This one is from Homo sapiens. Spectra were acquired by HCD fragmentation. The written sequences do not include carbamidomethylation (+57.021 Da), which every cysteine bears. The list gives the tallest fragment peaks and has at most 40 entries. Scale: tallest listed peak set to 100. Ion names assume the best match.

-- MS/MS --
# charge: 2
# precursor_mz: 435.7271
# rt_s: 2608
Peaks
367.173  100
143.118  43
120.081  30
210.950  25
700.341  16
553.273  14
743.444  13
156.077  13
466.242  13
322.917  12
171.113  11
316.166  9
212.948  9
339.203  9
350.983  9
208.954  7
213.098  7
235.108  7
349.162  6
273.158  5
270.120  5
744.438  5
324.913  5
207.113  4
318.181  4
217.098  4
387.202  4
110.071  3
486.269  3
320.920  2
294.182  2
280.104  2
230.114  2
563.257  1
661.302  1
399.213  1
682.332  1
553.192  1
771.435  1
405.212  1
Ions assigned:
156.077 y1
213.098 y2
270.120 y3
367.173 y4
466.242 y5
553.273 y6
700.341 y7
171.113 b2
318.181 b3
405.212 b4
349.162 y4-H2O
682.332 y7-H2O
387.202 b4-H2O
486.269 b5-H2O
143.118 a2
207.113 internal FS-CO
217.098 internal FS-H2O
235.108 internal FS
110.071 immonium H
120.081 immonium F
Top candidate: GIFSVPGGH
ID confidence: 0.99
Modifications: none; Theoretical neutral mass: 869.4396 Da; Error: +0.1 ppm; Matched intensity: 71%; From protein: Guanylate-binding protein 4 (GBP4, Q96PP9); Residues: 439-447; Order not shown by the fragments: G1-I2